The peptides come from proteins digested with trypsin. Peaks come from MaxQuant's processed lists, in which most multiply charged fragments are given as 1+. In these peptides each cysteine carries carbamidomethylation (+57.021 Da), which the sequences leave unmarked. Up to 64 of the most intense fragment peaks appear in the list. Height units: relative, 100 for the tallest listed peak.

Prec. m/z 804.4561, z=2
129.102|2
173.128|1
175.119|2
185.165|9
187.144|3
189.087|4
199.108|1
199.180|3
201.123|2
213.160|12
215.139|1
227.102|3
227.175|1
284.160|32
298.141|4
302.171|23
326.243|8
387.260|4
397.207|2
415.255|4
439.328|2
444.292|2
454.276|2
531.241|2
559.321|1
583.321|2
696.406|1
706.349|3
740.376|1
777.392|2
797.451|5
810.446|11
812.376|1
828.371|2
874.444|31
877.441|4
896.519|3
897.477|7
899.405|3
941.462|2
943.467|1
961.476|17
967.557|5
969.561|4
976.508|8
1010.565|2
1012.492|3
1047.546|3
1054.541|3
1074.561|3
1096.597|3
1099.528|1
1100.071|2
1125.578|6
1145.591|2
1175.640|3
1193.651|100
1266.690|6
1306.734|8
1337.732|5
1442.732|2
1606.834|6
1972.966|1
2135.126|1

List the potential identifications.
TSIIPEAVTLEHVAK
Confidence in the match: 99%
Competing matches: none

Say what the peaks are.
1193.651: y11; 284.160: b3-H2O; 302.171: b3; 1306.734: y12; 967.557: y9; 797.451: y7; 298.141: int(PEA); 415.255: b4; 387.260: a4; 189.087: b2; 227.102: int(PE); 1175.640: y11-H2O; 187.144: int(TL-CO); 199.180: int(II-CO); 896.519: y8; 1096.597: y10; 454.276: y4; 583.321: y5; 201.123: y2-NH3; 129.102: y1-H2O; 397.207: int(PEAV); 227.175: int(II); 215.139: int(TL); 199.108: int(PE-CO); 696.406: y6

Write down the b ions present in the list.
b2, b3 and b4.